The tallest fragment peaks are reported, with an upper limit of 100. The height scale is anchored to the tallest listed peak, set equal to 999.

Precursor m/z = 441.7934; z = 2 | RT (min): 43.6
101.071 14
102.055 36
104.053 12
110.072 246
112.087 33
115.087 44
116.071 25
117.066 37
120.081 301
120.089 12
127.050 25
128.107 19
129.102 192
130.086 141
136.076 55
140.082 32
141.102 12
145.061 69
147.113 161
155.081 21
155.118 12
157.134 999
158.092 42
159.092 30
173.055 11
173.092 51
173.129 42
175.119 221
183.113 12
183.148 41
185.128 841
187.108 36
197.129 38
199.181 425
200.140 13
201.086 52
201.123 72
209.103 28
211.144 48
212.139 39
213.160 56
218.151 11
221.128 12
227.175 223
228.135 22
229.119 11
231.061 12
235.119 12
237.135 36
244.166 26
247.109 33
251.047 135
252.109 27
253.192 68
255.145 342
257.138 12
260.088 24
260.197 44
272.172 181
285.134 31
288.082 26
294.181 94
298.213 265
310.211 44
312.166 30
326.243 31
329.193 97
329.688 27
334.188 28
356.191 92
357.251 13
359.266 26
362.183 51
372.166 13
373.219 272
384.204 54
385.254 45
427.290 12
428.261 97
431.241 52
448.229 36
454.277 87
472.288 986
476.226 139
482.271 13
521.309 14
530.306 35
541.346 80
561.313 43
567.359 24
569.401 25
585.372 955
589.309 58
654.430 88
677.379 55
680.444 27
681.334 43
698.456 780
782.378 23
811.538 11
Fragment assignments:
| m/z | ion |
|---|---|
| 175.119 | y1 +R |
| 272.172 | y2 +P |
| 373.219 | y3 +T |
| 472.288 | y4 +V |
| 585.372 | y5 +L |
| 698.456 | y6 +L |
| 811.538 | y7 +L |
| 185.128 | b2 +AL |
| 298.213 | b3 +L |
| 158.092 | y1-17 |
| 255.145 | y2-17 |
| 356.191 | y3-17 |
| 454.277 | y4-18 |
| 228.135 | y4-17^2 |
| 567.359 | y5-18 |
| 680.444 | y6-18 |
| 157.134 | a2 |
| 173.129 | internal VT-28 |
| 183.113 | internal VT-18 |
| 199.181 | internal LL-28 |
| 201.123 | internal VT |
| 213.160 | internal LV |
| 227.175 | internal LL |
| 326.243 | internal LLV |
| 427.290 | internal LLVT |
| 112.087 | immonium R-17 |
Proposed sequence: ALLLVTPR
Match confidence: 0.99
PTMs: none
Chemical formula: C41H75N11O10
Calculated monoisotopic mass: 881.5698 Da
Mass error: +2.7 ppm
Bond coverage: 7 of 7
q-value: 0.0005
Observed mass: 881.572 Da

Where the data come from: Proteolysis was carried out with trypsin. MS/MS on Q Exactive HF, fragmentation by HCD.